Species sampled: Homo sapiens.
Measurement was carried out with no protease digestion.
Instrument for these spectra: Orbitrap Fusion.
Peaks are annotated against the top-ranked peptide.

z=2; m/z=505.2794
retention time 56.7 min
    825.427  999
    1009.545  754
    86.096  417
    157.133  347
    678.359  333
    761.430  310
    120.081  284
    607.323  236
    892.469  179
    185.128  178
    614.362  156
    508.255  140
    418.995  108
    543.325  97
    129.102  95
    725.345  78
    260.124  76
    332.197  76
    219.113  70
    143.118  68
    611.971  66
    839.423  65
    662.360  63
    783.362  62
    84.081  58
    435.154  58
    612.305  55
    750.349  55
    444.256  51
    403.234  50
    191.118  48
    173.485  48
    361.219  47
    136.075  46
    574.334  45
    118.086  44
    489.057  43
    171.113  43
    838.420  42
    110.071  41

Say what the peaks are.
imm. L/I 86.096
y1 118.086
imm. F 120.081
int AV-CO 143.118
a2 157.133
int AV 171.113
b2 185.128
int FA-CO 191.118
int FA 219.113
b3 332.197
y3 361.219
b4 403.234
y4-CH4SO 444.256
y4 508.255
y5-CH4SO 543.325
y5 607.323
y6-CH4SO 614.362
y6 678.359
y7-CH4SO 761.430
y7 825.427
b8 892.469
precursor 1009.545

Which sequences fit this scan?
AIFAVM[Oxidation]SRV
Certainty: firm

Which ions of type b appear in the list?
b2, b3, b4 and b8.

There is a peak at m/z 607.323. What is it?
That's y5 at m/z 607.323, in other words the last 5 residues (VMSRV), charge 1+.

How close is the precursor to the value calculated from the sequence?
Calculation gives m/z 505.2786, hence an error of +1.6 ppm.

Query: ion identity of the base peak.
For m/z 825.427, the assignment is y7: the last 7 residues (FAVMSRV), charge 1+.